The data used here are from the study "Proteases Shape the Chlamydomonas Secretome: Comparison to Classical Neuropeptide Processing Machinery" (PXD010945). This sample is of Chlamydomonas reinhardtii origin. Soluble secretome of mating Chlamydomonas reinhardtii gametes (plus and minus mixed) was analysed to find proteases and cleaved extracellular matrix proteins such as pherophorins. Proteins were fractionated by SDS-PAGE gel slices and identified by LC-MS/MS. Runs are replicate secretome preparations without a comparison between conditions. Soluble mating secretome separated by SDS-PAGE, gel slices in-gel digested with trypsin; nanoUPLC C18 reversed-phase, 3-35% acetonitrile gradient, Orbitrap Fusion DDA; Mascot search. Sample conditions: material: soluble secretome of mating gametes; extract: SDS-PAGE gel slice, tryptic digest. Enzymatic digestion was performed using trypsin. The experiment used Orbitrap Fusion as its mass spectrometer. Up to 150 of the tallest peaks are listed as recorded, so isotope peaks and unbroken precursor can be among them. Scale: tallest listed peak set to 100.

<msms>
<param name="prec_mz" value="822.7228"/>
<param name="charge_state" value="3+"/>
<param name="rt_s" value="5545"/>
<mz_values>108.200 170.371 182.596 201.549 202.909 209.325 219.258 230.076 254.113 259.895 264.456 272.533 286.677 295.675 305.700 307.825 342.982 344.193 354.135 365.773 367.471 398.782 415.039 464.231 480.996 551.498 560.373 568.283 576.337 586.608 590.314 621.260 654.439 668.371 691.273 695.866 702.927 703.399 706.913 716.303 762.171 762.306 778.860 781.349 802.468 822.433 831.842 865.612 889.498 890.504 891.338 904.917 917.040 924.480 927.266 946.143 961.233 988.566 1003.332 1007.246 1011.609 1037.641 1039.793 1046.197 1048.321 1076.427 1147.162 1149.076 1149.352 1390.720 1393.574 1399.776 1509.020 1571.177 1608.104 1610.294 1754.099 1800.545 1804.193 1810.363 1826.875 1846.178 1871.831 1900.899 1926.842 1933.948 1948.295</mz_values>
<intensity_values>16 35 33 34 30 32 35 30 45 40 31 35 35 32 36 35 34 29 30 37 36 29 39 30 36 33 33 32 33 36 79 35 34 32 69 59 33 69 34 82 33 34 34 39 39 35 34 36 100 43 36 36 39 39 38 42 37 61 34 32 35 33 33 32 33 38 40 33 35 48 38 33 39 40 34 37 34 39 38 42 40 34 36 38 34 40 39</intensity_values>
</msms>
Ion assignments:
590.31,y(6)
691.27,b(7)
695.87,y(14)++
703.40,y(7)
762.31,b(8)
802.47,y(8)
889.50,y(9)
890.50,y(9) 13C
988.57,y(10)
1076.43,b(11)
1390.72,y(14)
Putative peptide: GESM[+15.9949]QAAADAQPSSMVSVIGLDSAK
Certainty: good, 90%
Next best: -
PTMs: oxidation on M4; Molecular formula: C100H168N28O40S2; Mass error: +2.1 ppm; Share of listed intensity explained: 19%; Backbone bonds with an ion: 8 of 24; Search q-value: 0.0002; Protein match: Malonyl-CoA:ACP transacylase (MAT) domain-containing protein (CHLRE_14g621650v5, A0A2K3CY26); Location: 164-188; Species: Chlamydomonas reinhardtii; Precursor neutral mass: 2465.147 Da; Order taken from the database: G1-A7, D9-Q11, P12-M15, G20-K25